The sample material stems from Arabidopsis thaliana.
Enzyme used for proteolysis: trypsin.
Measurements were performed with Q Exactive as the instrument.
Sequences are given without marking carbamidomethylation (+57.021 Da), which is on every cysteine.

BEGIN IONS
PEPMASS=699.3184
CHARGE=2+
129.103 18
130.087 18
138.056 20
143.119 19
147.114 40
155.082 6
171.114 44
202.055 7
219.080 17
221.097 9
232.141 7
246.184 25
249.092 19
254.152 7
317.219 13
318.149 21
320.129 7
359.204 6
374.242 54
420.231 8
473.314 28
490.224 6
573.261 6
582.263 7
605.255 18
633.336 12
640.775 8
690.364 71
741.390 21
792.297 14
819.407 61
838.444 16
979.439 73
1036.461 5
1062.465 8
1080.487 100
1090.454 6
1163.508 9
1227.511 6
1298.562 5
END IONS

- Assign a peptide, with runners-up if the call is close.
  VAM(ox)TCEGCVGAVK (99%)

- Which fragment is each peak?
  1080.487 y(10), 979.439 y(9), 690.364 y(7), 819.407 y(8), 374.242 y(4), 171.114 b(2), 147.114 y(1), 473.314 y(5), 246.184 y(2), 318.149 b(3), 249.092 internal M(ox)T, 143.119 a(2), 605.255 y(11)-H2O²⁺, 130.087 y(1)-NH3, 129.103 y(1)-H2O, 219.080 internal AM(ox), 317.219 y(3), 633.336 y(6), 221.097 internal M(ox)T-CO, 1062.465 y(10)-H2O, 640.775 y(12)-H2O²⁺, 320.129 internal AM(ox)T, 254.152 b(3)-CH4SO, 1227.511 y(11), 490.224 y(9)²⁺, 1298.562 y(12)

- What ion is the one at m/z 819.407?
  m/z 819.407 is assigned as y(8), that is, the last 8 residues (EGCVGAVK), charge 1+.

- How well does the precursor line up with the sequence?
  The mass error is +5.3 ppm, as the calculated m/z is 699.3147.

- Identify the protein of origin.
  Copper transport protein ATX1 (ATX1, Q94BT9), residues 9 to 21.